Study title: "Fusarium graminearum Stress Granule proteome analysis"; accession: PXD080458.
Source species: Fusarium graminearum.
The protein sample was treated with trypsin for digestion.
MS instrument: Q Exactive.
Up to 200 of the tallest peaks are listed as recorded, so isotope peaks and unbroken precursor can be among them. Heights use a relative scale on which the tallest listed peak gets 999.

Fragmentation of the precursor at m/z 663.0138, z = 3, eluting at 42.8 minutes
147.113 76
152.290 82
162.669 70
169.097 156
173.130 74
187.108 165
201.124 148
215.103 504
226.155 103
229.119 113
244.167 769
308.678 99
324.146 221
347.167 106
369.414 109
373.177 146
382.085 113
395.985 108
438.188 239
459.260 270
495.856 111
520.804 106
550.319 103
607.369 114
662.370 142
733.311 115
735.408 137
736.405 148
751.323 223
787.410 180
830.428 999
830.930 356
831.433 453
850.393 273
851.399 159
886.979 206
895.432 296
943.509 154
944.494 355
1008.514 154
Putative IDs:
- VDISGLDESKIEEISQPK, 90%
Modified residues: none; Elemental formula: C85H143N21O33; Precursor mass error: +1.9 ppm; Explained intensity: 52%; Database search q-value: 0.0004; From protein: 60S ribosomal protein L6 (FUG_LOCUS257870, A0A2H3GA00); Taxon: Gibberella zeae; Order not fixed by the main ion series: I3-K10, E12-I14, S15-Q16
Explained peaks:
  147.113 y1
  244.167 y2
  459.260 y4
  830.428 y7
  943.509 y8
  886.979 y16²⁺
  944.494 y17²⁺
  215.103 b2
  226.155 y2-H2O
  187.108 a2
  173.130 internal IS-CO
  201.124 internal IS
  229.119 internal DI
  831.433 y7 isotope
Looks chimeric with: WHNPSEVQLC(+57.02)TLM(+15.99)NIK [z=3] - b2 324.146, b3 438.188, y6 735.408, b6 751.323, b7 850.393